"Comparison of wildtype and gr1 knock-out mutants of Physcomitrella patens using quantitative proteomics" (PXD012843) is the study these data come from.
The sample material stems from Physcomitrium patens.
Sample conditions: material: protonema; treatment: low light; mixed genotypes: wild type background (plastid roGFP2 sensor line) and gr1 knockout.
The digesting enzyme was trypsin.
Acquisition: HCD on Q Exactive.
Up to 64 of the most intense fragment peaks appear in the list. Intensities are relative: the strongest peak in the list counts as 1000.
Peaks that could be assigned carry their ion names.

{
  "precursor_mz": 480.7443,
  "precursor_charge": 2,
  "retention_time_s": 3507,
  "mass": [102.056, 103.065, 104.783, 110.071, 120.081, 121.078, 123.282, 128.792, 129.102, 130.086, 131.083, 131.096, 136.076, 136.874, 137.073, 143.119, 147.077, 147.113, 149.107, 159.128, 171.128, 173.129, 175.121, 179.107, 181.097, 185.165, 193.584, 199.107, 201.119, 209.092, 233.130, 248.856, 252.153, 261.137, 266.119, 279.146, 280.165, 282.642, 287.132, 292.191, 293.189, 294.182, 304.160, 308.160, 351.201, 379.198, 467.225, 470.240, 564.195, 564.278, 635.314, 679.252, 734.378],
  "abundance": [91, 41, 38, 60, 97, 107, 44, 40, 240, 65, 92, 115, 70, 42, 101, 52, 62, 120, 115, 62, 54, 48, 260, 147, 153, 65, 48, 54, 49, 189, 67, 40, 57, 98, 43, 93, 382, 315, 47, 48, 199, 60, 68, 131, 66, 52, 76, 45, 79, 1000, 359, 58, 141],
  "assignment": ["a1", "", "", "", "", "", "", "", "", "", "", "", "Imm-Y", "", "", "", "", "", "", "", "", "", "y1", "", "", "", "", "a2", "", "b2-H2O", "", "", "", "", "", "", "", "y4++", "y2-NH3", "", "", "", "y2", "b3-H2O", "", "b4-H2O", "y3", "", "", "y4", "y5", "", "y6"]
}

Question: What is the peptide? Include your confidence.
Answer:
* EPVAPYER - very high